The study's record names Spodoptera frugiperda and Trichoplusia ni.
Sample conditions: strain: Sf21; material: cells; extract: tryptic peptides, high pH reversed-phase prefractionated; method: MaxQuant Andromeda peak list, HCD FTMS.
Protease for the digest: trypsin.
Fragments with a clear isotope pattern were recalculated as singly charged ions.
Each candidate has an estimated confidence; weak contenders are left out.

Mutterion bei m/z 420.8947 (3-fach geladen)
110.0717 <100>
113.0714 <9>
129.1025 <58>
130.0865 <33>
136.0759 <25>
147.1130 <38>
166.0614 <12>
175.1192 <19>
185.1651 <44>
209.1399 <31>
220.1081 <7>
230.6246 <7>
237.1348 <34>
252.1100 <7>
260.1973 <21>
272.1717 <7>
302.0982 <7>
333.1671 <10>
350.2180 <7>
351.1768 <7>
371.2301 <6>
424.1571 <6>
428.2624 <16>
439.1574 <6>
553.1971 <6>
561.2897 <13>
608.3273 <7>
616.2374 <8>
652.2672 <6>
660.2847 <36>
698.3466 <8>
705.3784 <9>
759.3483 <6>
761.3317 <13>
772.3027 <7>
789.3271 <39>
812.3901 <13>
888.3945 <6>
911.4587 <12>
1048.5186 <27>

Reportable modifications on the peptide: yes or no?
No, none.

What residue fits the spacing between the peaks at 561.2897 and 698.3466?
The step is 137.0569; histidine (H) has residue mass 137.0589 and matches it.

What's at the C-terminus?
K, that is, lysine.

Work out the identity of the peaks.
147.1130: y1
260.1973: y2
561.2897: y5
698.3466: y6
812.3901: y7
911.4587: y8
1048.5186: y9
350.2180: b3
129.1025: y1-H2O
130.0865: y1-NH3
371.2301: y3-H2O
185.1651: a2
209.1399: int(VH-CO)
237.1348: int(VH)
252.1100: int(NH)
302.0982: int(GDE)
351.1768: int(HVN)
424.1571: int(NHGD)
439.1574: int(HGDE)
110.0717: Imm-H

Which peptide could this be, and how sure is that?
IVHVNHGDELK
Chance of being right: 99%

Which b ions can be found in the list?
b3.

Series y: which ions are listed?
y1, y2, y5, y6, y7, y8 and y9.

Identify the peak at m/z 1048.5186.
At m/z 1048.5186: y9, corresponding to the last 9 residues (HVNHGDELK), charge 1+.